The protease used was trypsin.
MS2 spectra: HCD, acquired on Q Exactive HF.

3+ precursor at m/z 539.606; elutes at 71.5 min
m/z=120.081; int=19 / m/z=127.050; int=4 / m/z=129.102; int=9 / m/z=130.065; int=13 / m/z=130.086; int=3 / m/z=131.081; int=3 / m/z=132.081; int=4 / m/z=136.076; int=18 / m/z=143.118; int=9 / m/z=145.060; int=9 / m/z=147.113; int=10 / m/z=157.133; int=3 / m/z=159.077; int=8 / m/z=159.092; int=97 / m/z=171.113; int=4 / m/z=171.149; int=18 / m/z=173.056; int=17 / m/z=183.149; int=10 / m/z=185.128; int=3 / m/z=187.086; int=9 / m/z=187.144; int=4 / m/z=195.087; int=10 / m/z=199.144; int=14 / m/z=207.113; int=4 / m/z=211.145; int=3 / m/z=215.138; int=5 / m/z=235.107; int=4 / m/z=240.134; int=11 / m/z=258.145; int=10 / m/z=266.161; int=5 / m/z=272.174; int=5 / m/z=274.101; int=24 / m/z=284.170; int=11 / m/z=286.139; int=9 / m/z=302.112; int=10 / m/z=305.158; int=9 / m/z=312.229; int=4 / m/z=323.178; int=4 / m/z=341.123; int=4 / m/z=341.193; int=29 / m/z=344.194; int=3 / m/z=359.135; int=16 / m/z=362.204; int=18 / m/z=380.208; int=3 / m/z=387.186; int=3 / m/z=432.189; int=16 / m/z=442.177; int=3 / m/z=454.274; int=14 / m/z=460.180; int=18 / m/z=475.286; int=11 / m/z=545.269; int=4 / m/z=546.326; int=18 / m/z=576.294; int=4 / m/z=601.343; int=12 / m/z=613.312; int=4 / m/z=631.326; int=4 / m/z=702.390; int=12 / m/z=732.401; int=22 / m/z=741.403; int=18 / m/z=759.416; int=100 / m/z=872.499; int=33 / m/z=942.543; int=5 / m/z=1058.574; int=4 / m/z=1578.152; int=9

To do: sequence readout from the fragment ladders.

The precursor at m/z 539.606 with charge 3+ has a neutral mass of 1615.796 Da.

In the y series, reading runs from the C-terminus and begins at water plus a proton (19.018):
y1 147.113: +128.095 = K
y2 284.170: +137.057 = H
y3 341.193: +57.023 = G
y4 454.274: +113.081 = L/I
y5 601.343: +147.069 = F
y6 702.390: +101.047 = T
y7 759.416: +57.026 = G
y8 872.499: +113.083 = L/I
y9 1058.574: +186.075 = W
MH+ minus the last y ion: 558.23 = an unassigned stretch

The b ladder begins at 1.007 (a proton) and is read from the N-terminus:
b2 173.056: +172.049 = a gap that could be D + G
b3 286.139: +113.083 = L/I
b4 387.186: +101.047 = T

Joining the ladders at b 387.186 and y 1058.574: 172.05 = a gap that could be D + G

Putting the steps together: (172.049 Da)LT(172.05 Da)WLGTFLGHK. This is not a full sequence. L stands for leucine or isoleucine, which have the same mass.

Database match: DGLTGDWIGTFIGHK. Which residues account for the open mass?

DG accounts for the 172.049 gap (calc. 172.048).
GD accounts for the 172.05 gap (calc. 172.048).
The peptide's calculated mass is 1615.799 Da.

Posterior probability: 0.99
What each peak is:
y1: 147.113
y2: 284.170
y3: 341.193
y4: 454.274
y5: 601.343
y6: 702.390
y7: 759.416
y7^2: 380.208
y8: 872.499
y9: 1058.574
b2: 173.056
b3: 286.139
b4: 387.186
y1-H2O: 129.102
y1-NH3: 130.086
y2-H2O: 266.161
y7-H2O: 741.403
a2: 145.060
a3: 258.145
internal-TG-CO: 131.081
internal-GL-CO: 143.118
internal-TG: 159.077
internal-GL: 171.113
internal-LT-CO: 187.144
internal-GH: 195.087
internal-LT: 215.138
internal-TGD: 274.101
internal-DW: 302.112
internal-TFI-H2O: 344.194
internal-GDW: 359.135
internal-TFI: 362.204
internal-TGDW: 460.180
imm(F): 120.081
imm(W): 159.092